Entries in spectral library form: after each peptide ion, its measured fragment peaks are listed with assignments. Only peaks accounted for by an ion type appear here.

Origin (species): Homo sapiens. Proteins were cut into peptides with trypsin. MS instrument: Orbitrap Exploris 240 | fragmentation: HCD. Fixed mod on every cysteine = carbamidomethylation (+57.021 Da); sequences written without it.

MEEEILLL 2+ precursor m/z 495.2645
104.053;2500 <immonium M>, 132.102;10000 <y1>, 227.175;1190 <y2-18>,
233.095;1954 <a2>, 245.187;3232 <y2>, 259.092;2578 <int EE>,
261.091;3794 <b2>, 372.178;2659 <int EEI>, 388.135;1214 <int EEE>,
390.134;1475 <b3>, 519.174;4956 <b4>, 632.260;1882 <b5>
Confidence: near certain

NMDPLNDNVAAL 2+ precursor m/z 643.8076
185.129;1929 <y2-18>, 203.139;10000 <y2>, 218.096;5483 <a2>,
229.065;2671 <b2-17>, 242.149;1143 <int VAA>, 246.091;7422 <b2>,
274.181;693 <y3>, 325.187;2529 <int PLN>, 326.174;1008 <int DPL>,
329.146;1028 <int DNV>, 343.109;760 <b3-18>, 344.129;792 <int MDP>,
361.118;3638 <b3>, 440.216;5303 <int DPLN>, 443.189;1752 <int NDNV>,
458.171;1986 <b4>, 554.258;4253 <int PLNDN>, 571.253;2172 <b5>,
653.326;4531 <int PLNDNV>, 685.304;1606 <b6>, 782.315;548 <b7-18>,
783.302;816 <b7-17>, 800.323;2859 <b7>, 896.367;645 <b8-18>,
897.337;3164 <b8-17>, 914.366;9443 <b8>, 996.404;1409 <b9-17>,
1013.439;1960 <b9>, 1067.450;593 <b10-17>
Confidence: near certain